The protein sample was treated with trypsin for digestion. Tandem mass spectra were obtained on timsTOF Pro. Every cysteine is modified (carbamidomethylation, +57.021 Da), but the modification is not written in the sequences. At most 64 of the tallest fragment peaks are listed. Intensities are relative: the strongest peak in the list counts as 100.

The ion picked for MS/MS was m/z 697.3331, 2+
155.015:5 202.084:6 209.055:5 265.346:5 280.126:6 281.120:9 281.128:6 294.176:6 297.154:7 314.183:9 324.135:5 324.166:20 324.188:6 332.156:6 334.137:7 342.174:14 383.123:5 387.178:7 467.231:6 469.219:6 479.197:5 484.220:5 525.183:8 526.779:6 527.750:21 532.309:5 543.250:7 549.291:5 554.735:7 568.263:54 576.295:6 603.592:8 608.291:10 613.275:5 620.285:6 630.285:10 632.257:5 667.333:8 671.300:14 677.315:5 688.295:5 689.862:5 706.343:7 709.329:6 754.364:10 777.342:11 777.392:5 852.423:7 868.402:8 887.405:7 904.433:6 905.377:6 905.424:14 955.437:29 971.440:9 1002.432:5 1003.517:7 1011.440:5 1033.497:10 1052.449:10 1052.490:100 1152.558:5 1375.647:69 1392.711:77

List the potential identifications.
{"QNVPSNSVYEEK": "very strong"}

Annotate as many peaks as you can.
568.263: y4 | 667.333: y5 | 754.364: y6 | 868.402: y7 | 955.437: y8 | 1052.490: y9 | 342.174: b3 | 469.219: y8-H2O²⁺ | 324.166: b3-H2O | 709.329: b7-H2O | 314.183: a3

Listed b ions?
b3.

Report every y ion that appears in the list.
y4, y5, y6, y7, y8 and y9.